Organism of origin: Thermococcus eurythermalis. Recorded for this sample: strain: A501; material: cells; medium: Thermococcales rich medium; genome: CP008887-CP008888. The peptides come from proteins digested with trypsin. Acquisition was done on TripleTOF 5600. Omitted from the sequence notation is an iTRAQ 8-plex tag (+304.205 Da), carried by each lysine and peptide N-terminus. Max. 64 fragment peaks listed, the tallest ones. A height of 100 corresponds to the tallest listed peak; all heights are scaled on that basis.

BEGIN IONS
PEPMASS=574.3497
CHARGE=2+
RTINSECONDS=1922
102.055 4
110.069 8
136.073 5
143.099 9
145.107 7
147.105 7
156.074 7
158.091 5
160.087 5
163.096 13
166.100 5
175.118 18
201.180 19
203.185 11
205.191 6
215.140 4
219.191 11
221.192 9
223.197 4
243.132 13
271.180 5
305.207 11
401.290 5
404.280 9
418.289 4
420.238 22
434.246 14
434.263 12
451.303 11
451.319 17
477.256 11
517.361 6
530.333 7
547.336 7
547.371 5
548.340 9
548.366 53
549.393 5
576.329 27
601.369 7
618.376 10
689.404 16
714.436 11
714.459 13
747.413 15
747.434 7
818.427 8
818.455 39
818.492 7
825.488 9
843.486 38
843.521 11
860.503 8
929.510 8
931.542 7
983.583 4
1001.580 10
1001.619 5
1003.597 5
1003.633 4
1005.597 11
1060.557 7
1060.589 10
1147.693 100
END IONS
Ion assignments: 102.055 (imm(E)), 158.091 (y1-NH3), 175.118 (y1), 271.180 (y2-NH3), 401.290 (y3), 434.263 (b1), 530.333 (y4), 547.336 (b2), 601.369 (y5), 618.376 (b3), 714.459 (y6), 747.413 (b4), 860.503 (b5)
Matches: {"EIAELLR": 0.90}
Modifications: only the fixed ones | Chemical formula: C44[13C]7H90N13[15N]O15 | Precursor error: -5.8 ppm | Protein match: Phosphomevalonate dehydratase large subunit (TEU_08605, A0A097QV83) | Position in protein: 293-299 | Observed mass: 1146.685 Da | Order not fixed by the main ion series: none